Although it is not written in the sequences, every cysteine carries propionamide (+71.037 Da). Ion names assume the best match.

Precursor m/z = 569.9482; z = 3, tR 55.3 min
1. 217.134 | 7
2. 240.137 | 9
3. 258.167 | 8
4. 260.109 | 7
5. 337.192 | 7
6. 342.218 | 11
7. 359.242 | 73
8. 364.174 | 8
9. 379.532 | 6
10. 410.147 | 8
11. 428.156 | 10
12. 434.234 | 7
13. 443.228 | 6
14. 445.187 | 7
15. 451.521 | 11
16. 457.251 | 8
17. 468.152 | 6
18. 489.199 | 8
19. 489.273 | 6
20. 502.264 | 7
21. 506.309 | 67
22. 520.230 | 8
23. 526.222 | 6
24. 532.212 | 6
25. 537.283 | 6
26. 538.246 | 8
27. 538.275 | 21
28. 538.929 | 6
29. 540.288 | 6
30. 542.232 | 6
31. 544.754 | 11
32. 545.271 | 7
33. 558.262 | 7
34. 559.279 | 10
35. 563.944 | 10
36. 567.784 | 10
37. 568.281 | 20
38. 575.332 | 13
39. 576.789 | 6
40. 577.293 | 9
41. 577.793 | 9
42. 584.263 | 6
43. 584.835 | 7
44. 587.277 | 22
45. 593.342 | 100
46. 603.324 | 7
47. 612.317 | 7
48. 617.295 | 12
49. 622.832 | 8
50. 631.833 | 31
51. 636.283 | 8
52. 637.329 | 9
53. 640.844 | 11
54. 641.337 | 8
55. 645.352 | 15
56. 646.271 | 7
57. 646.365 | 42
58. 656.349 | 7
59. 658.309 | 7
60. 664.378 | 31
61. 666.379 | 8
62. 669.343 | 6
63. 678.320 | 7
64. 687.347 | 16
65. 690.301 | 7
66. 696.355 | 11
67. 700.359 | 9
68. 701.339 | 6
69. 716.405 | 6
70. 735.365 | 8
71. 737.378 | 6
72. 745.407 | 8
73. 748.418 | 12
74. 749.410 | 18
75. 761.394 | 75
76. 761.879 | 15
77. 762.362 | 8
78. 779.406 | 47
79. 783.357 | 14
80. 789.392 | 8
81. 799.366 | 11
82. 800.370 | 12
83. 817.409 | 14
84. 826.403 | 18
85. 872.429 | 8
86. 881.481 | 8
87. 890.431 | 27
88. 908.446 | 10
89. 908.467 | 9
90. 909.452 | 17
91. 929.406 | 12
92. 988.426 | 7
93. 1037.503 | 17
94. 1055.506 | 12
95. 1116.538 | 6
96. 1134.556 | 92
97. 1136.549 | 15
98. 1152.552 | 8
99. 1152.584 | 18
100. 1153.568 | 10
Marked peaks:
359.24: y3 +ALR
506.31: y4 +F
593.34: y5 +S
664.38: y6 +A
779.41: y7 +D
908.45: y8 +E
1055.51: y9 +F
1152.58: y10 +P
576.79: y10++
640.84: y11++ +K
696.36: y12++ +Q(-17.03)
761.88: y13++ +M
428.16: b4
800.37: b7 +KPF
929.41: b8 +E
342.22: y3-NH3
489.27: y4-NH3
575.33: y5-H2O
646.37: y6-H2O
761.39: y7-H2O
890.43: y8-H2O
1037.50: y9-H2O
1134.56: y10-H2O
567.78: y10-H2O++
568.28: y10-NH3++
631.83: y11-H2O++
687.35: y12-H2O++
410.15: b4-H2O
538.25: b5-H2O
636.28: b6-NH3
783.36: b7-NH3
563.94: p-H2O+++
240.14: Q(-17.03)K internal
260.11: QM internal
489.20: PFED internal
502.26: KPFE internal
Proposed sequence: GQMQ(-17.03)KPFEDASFALR
How sure: moderate

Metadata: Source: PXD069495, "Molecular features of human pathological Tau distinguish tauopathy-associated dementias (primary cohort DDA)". Organism(s): Homo sapiens. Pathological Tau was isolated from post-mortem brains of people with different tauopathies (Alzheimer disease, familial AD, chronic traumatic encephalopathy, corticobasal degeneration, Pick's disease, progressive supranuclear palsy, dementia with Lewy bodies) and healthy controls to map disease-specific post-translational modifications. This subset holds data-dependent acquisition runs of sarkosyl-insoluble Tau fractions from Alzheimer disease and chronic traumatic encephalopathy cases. The sample: material: cerebral cortex; clinical group: chronic traumatic encephalopathy; extract: sarkosyl-insoluble fraction. Protein digestion was performed with trypsin. Instrument for these spectra: timsTOF Pro.